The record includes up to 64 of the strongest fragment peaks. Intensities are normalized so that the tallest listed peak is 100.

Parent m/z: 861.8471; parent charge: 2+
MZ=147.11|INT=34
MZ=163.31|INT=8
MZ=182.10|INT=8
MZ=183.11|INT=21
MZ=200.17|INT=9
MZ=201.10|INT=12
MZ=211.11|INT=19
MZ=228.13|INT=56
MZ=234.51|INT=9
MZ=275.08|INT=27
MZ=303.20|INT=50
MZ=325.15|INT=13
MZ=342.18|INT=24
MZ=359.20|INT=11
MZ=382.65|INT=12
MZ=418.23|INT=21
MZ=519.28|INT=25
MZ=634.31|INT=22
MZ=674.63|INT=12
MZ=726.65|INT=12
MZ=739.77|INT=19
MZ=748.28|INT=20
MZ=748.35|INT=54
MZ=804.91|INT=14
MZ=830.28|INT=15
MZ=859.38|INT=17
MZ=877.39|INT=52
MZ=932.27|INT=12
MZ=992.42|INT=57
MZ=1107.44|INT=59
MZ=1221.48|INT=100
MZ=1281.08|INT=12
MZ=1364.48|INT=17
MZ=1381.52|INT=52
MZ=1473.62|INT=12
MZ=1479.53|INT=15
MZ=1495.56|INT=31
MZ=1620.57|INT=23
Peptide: LNNC[Carbamidomethyl]NDDENDTDGVK, 0.99
Chemical formula: C65H103N21O32S
Monoisotopic mass: 1721.6799 Da
Precursor error: -0.1 ppm
Matched intensity: 76%
Order taken from the database: L1-N2, G13-V14
Fragment annotation: y1 = 147.11; b2-NH3 = 211.11; b2 = 228.13; int(NC[Carbamidomethyl]) = 275.08; y3 = 303.20; b3-NH3 = 325.15; b3 = 342.18; y4 = 418.23; y5 = 519.28; y6 = 634.31; y13-NH3++ = 739.77; y13++ = 748.28; y7 = 748.35; y8-H2O = 859.38; y8 = 877.39; y9 = 992.42; y10 = 1107.44; y11 = 1221.48; y12 = 1381.52; y13 = 1495.56

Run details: Biological source: Plasmodium berghei anka. Experimental condition: strain: ANKA; extract: anti-HA co-immunoprecipitation.